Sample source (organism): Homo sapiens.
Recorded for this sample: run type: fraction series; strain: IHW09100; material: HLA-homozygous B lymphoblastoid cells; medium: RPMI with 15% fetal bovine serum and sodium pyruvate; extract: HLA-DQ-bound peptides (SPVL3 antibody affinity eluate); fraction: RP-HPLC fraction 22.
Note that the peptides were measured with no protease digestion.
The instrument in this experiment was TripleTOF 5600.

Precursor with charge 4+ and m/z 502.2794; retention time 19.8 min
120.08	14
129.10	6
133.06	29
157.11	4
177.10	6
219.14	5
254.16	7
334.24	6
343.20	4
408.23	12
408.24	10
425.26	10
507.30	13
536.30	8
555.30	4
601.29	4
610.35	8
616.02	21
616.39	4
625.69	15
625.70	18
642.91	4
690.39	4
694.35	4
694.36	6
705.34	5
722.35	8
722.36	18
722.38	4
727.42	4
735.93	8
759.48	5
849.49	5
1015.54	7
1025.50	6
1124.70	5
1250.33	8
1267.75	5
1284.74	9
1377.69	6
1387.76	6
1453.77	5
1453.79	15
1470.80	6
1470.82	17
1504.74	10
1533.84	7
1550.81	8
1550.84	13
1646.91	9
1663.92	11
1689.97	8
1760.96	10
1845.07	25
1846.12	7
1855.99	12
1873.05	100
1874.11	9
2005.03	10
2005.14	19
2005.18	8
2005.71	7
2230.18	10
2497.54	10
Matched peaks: 133.06 y1 +N | 343.20 y3 +PL | 1284.74 y11 | 642.91 y11++ | 1470.82 y13 +GE | 735.93 y13++ | 254.16 b2 +RP | 408.24 b4 +PG | 536.30 b5 +Q | 722.36 b7 +GE | 1025.50 b9 +FR | 1550.84 b14 | 1663.92 b15 +L | 555.30 b15+++ | 1760.96 b16 +P | 1874.11 b17 +L | 1267.75 y11-NH3 | 1453.79 y13-NH3 | 727.42 y13-NH3++ | 705.34 b7-NH3 | 1377.69 b13-NH3 | 1533.84 b14-NH3 | 1646.91 b15-NH3 | 1855.99 b17-H2O | 694.36 a7 | 120.08 F immonium
Peptide candidates:
1) RPPGQGEFRALNARLPLN (prob. 99%)
PTMs: none
Calculated monoisotopic mass: 2005.0970 Da
Mass error: -4.2 ppm
Explained intensity: 37%
Cleavages seen: 9 of 17
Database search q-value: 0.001
Species: Homo sapiens
Order not shown by the fragments: R1-P2, P3-G4, G6-E7, F8-R9, A10-R14